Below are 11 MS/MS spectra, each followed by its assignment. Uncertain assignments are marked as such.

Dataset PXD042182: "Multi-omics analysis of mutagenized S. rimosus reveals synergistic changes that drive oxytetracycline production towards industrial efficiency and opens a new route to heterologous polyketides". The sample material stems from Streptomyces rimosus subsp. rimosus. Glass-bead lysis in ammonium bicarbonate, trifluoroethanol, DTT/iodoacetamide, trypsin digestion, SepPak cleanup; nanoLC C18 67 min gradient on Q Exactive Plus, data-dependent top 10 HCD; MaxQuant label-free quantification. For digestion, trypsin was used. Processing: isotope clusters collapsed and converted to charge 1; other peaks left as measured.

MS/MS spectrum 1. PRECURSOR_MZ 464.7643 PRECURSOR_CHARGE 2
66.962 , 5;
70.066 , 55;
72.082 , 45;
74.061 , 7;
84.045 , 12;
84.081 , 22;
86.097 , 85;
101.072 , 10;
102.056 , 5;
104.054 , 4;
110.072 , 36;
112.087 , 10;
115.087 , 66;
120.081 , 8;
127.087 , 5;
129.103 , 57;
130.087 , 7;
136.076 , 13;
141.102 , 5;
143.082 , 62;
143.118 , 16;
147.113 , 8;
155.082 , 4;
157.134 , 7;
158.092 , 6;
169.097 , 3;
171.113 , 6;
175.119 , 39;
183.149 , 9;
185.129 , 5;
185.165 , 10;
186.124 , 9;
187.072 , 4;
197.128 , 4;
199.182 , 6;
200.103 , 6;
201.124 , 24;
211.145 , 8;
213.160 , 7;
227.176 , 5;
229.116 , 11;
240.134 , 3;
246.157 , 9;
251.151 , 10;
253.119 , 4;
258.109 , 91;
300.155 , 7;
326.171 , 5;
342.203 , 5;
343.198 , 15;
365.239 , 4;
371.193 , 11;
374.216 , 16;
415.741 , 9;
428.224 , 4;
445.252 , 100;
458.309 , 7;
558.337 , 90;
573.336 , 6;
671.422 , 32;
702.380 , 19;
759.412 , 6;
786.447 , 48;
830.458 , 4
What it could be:
#1 AADLLAQAR, 99%
Peak identities: 84.045 Q-NH3 immonium; 86.097 L/I immonium; 101.072 Q immonium; 112.087 R-NH3 immonium; 115.087 a2; 143.082 b2; 157.134 int(LA-CO); 158.092 y1-NH3; 175.119 y1; 185.129 int(LA); 187.072 int(AD); 199.182 int(LL-CO); 200.103 int(AQ); 201.124 int(DL-CO); 227.176 int(LL); 229.116 int(DL); 246.157 y2; 258.109 b3; 300.155 int(ADL); 342.203 int(DLL); 343.198 a4; 371.193 b4; 374.216 y3; 428.224 y4-NH3; 445.252 y4; 558.337 y5; 671.422 y6; 786.447 y7

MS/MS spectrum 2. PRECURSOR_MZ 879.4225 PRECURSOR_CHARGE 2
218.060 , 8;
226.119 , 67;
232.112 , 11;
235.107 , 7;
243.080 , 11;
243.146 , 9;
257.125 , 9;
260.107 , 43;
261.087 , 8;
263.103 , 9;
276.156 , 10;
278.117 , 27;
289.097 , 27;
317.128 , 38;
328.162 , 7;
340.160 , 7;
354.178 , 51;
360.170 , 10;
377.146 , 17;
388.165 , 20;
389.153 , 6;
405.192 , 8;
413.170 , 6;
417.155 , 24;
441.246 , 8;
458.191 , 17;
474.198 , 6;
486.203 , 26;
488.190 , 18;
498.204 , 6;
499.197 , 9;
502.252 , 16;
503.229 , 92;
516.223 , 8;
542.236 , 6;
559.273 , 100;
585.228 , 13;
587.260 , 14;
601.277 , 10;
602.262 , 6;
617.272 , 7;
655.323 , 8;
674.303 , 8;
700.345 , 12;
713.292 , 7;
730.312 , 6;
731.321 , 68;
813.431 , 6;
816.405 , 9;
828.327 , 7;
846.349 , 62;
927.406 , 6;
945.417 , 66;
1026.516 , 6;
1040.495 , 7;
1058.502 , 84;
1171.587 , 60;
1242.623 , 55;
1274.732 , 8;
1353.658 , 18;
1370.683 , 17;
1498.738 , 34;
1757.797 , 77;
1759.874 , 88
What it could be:
#1 VC(cam)GAQALLVDGDGPEEK, 99%
Peak identities: 218.060 int(C(cam)G); 232.112 a2; 257.125 int(GAQ); 260.107 b2; 276.156 y2; 289.097 int(C(cam)GA); 317.128 b3; 328.162 int(GAQA); 360.170 a4; 388.165 b4; 413.170 int(GPEE); 417.155 int(C(cam)GAQ); 499.197 b5-NH3; 502.252 y4; 516.223 b5; 559.273 y5; 587.260 b6; 674.303 y6; 700.345 b7; 731.321 y7; 813.431 b8; 846.349 y8; 927.406 y9-H2O; 945.417 y9; 1040.495 y10-H2O; 1058.502 y10; 1171.587 y11; 1242.623 y12; 1353.658 b14; 1370.683 y13; 1498.738 y15

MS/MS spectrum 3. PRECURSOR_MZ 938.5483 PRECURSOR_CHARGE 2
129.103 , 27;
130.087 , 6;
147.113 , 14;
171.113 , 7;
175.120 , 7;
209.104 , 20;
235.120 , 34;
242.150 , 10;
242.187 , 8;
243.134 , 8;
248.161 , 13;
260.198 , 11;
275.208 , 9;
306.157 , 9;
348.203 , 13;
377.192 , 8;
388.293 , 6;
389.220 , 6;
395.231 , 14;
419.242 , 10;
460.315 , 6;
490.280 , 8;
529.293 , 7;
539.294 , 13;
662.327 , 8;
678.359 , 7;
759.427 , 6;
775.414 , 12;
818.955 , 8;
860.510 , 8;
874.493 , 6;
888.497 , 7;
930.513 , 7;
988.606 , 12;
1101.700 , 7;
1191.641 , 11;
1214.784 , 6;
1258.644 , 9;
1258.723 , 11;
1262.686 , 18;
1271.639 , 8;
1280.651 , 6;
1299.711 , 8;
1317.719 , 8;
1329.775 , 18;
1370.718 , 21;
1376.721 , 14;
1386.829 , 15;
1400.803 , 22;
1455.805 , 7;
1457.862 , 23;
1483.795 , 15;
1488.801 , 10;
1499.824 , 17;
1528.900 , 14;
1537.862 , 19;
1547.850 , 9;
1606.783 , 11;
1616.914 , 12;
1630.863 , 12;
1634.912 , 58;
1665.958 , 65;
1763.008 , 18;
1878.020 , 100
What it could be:
#1 LPHAAGDLIATEVTVLKK, 99%
Peak identities: 129.103 y1-H2O; 130.087 y1-NH3; 147.113 y1; 275.208 y2; 306.157 int(PHA); 348.203 b3; 377.192 int(PHAA); 388.293 y3; 419.242 b4; 490.280 b5; 529.293 b6-H2O; 662.327 b7; 775.414 b8; 888.497 b9; 988.606 y9; 1101.700 y10; 1214.784 y11; 1386.829 y13; 1457.862 y14; 1488.801 b15; 1528.900 y15; 1665.958 y16; 1763.008 y17

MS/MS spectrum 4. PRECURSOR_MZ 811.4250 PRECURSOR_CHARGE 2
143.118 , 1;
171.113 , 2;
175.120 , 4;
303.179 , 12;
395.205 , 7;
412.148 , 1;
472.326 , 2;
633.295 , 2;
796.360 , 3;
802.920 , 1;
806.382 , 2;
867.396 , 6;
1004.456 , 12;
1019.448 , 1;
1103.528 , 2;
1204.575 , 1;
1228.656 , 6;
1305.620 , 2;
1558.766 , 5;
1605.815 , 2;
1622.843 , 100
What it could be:
#1 VAGYGVLRPAQDGYR, 90%
Peak identities: 143.118 a2; 171.113 b2; 175.120 y1; 395.205 y3; 802.920 parent-NH3²⁺; 806.382 y7

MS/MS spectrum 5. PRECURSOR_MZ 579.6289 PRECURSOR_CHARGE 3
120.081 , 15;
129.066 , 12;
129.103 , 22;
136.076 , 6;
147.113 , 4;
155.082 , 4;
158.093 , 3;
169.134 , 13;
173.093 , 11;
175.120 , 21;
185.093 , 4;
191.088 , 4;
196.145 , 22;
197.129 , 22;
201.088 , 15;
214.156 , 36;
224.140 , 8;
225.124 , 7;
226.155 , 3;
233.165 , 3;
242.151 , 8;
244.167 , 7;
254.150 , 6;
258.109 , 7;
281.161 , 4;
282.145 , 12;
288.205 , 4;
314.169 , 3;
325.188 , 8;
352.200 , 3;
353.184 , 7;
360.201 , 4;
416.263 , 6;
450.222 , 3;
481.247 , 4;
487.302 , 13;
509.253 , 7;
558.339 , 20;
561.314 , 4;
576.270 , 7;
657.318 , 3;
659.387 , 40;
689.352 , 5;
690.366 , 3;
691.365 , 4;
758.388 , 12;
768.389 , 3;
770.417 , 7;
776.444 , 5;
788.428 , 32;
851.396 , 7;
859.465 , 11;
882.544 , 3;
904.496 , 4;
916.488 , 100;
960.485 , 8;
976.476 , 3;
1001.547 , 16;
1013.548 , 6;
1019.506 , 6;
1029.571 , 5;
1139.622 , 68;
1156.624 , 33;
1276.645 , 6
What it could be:
#1 AELFGSLGATGHGHGTPK, 90%
Peak identities: 120.081 F immonium; 129.103 y1-H2O; 147.113 y1; 173.093 a2; 201.088 b2; 226.155 y2-H2O; 244.167 y2; 314.169 b3; 1019.506 y11; 1276.645 y14

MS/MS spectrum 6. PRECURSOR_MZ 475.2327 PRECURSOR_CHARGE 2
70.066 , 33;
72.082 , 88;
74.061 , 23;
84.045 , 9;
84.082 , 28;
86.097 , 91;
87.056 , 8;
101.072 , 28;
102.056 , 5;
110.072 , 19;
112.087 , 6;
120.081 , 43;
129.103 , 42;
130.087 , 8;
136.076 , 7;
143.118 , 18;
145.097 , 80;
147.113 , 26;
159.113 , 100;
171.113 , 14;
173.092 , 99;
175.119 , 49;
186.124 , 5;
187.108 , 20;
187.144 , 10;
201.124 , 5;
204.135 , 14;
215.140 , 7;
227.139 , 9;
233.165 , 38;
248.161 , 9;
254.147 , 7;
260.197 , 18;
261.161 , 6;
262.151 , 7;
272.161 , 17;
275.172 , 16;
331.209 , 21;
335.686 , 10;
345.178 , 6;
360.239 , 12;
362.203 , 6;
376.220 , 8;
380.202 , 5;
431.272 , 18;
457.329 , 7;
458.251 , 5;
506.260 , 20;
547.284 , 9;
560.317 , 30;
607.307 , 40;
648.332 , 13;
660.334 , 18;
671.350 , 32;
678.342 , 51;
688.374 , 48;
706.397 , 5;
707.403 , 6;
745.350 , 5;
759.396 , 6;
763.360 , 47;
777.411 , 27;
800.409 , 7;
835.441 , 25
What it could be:
#1 SVDTTDGVR, 99%
Peak identities: 72.082 V immonium; 74.061 T immonium; 112.087 R-NH3 immonium; 159.113 a2; 175.119 y1; 187.108 b2; 331.209 y3; 547.284 y5; 648.332 y6; 745.350 y7-H2O; 763.360 y7

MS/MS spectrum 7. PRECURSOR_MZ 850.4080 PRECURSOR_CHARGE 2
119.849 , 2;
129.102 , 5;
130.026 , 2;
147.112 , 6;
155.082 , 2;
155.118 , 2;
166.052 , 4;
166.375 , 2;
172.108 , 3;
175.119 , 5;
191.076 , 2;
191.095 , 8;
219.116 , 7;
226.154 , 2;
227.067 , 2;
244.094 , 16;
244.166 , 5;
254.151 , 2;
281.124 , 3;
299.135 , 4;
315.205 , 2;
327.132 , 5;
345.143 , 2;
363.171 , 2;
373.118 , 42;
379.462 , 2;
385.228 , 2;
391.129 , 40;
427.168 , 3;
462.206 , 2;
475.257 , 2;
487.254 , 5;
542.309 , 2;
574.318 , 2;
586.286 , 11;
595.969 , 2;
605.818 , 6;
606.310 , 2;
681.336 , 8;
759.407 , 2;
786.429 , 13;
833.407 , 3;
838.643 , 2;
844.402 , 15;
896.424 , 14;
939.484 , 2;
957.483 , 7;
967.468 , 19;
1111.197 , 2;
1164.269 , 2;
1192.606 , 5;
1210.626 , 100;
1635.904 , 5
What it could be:
#1 ENM(ox)VPGVIYGHGDAPK, 99%
Peak identities: 129.102 y1-H2O; 147.112 y1; 155.082 int(PG); 226.154 y2-H2O; 227.067 b2-NH3; 244.094 b2; 244.166 y2; 254.151 int(VPG); 315.205 y3; 327.132 b3-CH4SO; 373.118 b3-H2O; 391.129 b3; 487.254 y5; 605.818 y12²⁺; 681.336 y7; 844.402 y8; 957.483 y9; 1192.606 y12-H2O; 1210.626 y12

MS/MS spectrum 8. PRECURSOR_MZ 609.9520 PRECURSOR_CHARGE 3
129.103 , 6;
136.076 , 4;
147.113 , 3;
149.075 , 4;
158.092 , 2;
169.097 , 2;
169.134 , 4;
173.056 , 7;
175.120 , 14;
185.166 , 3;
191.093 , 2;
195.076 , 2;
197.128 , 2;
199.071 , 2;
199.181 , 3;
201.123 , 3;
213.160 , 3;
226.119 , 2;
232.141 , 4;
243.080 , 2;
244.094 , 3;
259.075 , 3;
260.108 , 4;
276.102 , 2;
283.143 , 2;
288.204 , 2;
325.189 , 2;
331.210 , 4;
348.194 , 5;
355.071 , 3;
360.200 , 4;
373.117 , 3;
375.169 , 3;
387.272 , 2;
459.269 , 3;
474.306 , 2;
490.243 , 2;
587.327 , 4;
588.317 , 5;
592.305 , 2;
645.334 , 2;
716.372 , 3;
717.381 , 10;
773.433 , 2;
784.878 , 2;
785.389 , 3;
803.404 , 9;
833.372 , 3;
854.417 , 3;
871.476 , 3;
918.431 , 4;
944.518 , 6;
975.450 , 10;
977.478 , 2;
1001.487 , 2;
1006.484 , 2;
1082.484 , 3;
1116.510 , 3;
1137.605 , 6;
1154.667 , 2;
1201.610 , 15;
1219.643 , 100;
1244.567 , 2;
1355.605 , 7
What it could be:
#1 MQPVQQDFHEAADGVR, 90%
Peak identities: 158.092 y1-NH3; 175.120 y1; 243.080 b2-NH3; 260.108 b2; 331.210 y3; 588.317 y6; 784.878 y14²⁺; 854.417 y8; 1001.487 y9; 1116.510 y10; 1244.567 y11; 1355.605 y12-NH3

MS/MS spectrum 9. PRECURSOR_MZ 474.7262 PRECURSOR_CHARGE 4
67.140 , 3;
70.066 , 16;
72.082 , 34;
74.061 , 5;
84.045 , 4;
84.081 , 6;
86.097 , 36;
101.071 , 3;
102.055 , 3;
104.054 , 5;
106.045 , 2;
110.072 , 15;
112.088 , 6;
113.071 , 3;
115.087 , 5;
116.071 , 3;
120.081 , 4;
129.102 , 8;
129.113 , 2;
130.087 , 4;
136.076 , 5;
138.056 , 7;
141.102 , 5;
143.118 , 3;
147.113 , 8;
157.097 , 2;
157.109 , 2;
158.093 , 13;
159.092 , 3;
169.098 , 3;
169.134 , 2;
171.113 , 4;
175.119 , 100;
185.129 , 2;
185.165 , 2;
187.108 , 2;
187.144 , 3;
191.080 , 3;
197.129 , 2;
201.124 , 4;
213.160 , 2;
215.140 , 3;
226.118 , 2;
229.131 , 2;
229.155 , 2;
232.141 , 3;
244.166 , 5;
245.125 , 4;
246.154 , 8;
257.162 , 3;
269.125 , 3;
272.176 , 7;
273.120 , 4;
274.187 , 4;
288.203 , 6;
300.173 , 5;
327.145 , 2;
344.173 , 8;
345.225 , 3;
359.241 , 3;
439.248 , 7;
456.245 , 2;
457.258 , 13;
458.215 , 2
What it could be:
#1 AMVENM(ox)TDHQIQHLGR, 40%
#2 AM(ox)VENMTDHQIQHLGR, 20%
Positional isomers that this scan does not fully resolve.
Peak identities (top candidate): 72.082 V immonium; 74.061 T immonium; 84.045 E-H2O immonium; 86.097 L/I immonium; 101.071 Q immonium; 102.055 E immonium; 104.054 M immonium; 110.072 H immonium; 112.088 R-NH3 immonium; 129.113 R immonium; 143.118 int(LG-CO); 157.109 y1-H2O; 158.093 y1-NH3; 171.113 int(LG); 175.119 y1; 232.141 y2; 345.225 y3

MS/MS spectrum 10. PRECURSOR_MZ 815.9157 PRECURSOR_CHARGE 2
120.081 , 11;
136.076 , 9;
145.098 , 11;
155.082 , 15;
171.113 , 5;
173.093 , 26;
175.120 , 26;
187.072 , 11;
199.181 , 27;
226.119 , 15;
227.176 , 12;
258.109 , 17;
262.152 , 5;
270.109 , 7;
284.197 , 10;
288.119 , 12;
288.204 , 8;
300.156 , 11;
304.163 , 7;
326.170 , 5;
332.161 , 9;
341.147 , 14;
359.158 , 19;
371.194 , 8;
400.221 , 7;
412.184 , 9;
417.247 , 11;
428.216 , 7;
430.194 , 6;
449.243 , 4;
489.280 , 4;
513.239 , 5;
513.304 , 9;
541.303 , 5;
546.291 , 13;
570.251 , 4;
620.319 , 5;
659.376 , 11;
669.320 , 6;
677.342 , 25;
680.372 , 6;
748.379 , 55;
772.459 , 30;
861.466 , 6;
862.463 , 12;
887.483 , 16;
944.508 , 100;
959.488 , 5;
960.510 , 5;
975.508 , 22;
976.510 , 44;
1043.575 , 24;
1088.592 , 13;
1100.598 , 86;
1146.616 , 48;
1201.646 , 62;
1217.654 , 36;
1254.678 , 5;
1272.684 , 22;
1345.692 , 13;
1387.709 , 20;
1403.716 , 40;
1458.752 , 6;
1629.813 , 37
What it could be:
#1 ATADATGVGDLLEIER, 99%
Peak identities: 145.098 a2; 155.082 b2-H2O; 173.093 b2; 175.120 y1; 187.072 int(AD); 199.181 int(LL-CO); 226.119 b3-H2O; 227.176 int(LL); 258.109 int(ADA); 270.109 int(TAD-H2O); 288.119 int(TAD); 304.163 y2; 341.147 b4-H2O; 359.158 b4; 400.221 y3-NH3; 412.184 b5-H2O; 417.247 y3; 430.194 b5; 546.291 y4; 570.251 b7-H2O; 659.376 y5; 669.320 b8-H2O; 772.459 y6; 887.483 y7; 944.508 y8; 1043.575 y9; 1100.598 y10; 1201.646 y11; 1254.678 y12-H2O; 1272.684 y12; 1387.709 y13; 1458.752 y14

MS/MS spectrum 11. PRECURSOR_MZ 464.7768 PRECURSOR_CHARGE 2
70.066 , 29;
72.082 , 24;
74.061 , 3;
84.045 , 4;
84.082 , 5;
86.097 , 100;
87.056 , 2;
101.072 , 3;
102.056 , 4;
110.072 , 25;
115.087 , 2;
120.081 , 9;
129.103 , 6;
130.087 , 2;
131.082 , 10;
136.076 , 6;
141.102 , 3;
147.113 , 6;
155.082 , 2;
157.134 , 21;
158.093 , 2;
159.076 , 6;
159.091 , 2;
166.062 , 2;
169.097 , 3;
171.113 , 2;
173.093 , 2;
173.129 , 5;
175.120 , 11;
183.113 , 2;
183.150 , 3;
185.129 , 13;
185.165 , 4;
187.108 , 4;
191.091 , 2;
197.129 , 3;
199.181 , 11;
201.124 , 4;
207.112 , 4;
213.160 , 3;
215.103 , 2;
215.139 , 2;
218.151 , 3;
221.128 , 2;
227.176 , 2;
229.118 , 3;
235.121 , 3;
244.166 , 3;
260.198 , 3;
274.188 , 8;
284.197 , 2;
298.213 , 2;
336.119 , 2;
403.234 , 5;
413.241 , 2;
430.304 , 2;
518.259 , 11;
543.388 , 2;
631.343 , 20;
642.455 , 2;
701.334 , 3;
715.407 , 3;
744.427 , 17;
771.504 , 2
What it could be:
#1 ALILDEVR, 99%
Peak identities: 72.082 V immonium; 84.045 E-H2O immonium; 86.097 L/I immonium; 102.056 E immonium; 157.134 a2; 158.093 y1-NH3; 175.120 y1; 185.129 b2; 199.181 int(LI-CO); 201.124 int(LD-CO); 227.176 int(LI); 229.118 int(LD); 274.188 y2; 298.213 b3; 403.234 y3; 518.259 y4; 631.343 y5; 744.427 y6